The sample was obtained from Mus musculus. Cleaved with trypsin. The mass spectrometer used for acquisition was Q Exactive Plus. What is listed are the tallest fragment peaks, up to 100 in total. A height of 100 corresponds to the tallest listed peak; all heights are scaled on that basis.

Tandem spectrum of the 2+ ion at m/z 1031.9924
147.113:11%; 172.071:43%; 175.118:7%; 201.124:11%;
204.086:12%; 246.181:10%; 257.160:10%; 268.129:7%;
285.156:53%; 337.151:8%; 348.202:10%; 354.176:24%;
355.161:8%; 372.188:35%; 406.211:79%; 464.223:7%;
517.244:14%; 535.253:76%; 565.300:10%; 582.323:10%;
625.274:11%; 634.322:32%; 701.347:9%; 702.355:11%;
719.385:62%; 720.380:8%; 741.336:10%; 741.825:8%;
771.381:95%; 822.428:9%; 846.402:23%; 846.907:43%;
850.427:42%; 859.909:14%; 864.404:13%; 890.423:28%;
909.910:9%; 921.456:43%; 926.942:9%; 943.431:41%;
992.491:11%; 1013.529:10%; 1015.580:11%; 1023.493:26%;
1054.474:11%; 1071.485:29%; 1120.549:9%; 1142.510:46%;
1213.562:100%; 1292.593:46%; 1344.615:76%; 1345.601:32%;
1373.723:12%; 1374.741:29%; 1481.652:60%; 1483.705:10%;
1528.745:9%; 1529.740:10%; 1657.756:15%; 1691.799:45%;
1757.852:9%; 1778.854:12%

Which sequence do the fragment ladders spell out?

Precursor neutral mass is 2061.970 Da (m/z 1031.9924, charge state 2+).

The y series is read from the C-terminus and starts from water plus a proton (19.018):
y1 147.113: +128.095 = K
y2 246.181: +99.068 = V
y3 406.211: +160.030 = C(+57.02)
y4 535.253: +129.042 = E
y5 634.322: +99.069 = V
y6 771.381: +137.059 = H
y8 943.431: +172.050 = a gap that fits D + G (order open)
y9 1071.485: +128.054 = Q
y10 1142.510: +71.025 = A
y11 1213.562: +71.052 = A
y12 1344.615: +131.053 = M
y? 1691.799: +347.184 = residues left unassigned
From the last y ion up to MH+: 371.18 = residues left unassigned

The b series goes from the N-terminus, and its starting value is a proton (1.007):
b2 172.071: +171.064 = a gap that fits G + N (order open)
b3 285.156: +113.085 = L/I
b4 372.188: +87.032 = S
b6 582.323: +210.135 = a gap that fits L/I + P (order open)
b7 719.385: +137.062 = H
b8 850.427: +131.042 = M
b9 921.456: +71.029 = A
b10 992.491: +71.035 = A
b11 1120.549: +128.058 = Q
b13 1292.593: +172.044 = a gap that fits D + G (order open)
b? 1657.756: +365.163 = residues left unassigned
From the final b ion to the whole peptide (MH+ minus water): 387.21 = residues left unassigned

Putting the steps together: [171.064]LS[210.135]HMAAQ[172.044]HVEC[Carbamidomethyl]VK. This is not a full sequence. L is written for L/I.

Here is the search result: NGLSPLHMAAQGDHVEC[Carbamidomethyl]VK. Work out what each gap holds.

- NG: calculated 171.064, observed 171.064
- PL: calculated 210.137, observed 210.135
- GD: calculated 172.048, observed 172.044
The peptide's calculated mass is 2061.972 Da.

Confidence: 99%
Peak identities:
ion	m/z
y11	1213.562
y6	771.381
y3	406.211
y12	1344.615
y4	535.253
b7	719.385
y13	1481.652
b3	285.156
y10	1142.510
b13	1292.593
y15	1691.799
b2	172.071
y15(2+) iso1	846.907
b9	921.456
b8	850.427
y8	943.431
b4	372.188
y5	634.322
y9	1071.485
precursor-NH3(2+)	1023.493
b4-H2O	354.176
y15(2+)	846.402
b16	1657.756
y4-H2O	517.244
b7-NH3	702.355
internal-LS	201.124
b10	992.491
y1	147.113
y9-NH3	1054.474
b6-NH3	565.300
b15 iso1	1529.740
internal-PLH	348.202
y2	246.181
b6	582.323
a3	257.160
y13(2+)	741.336
b15	1528.745
b11	1120.549
a8	822.428
b4-NH3	355.161
b3-NH3	268.129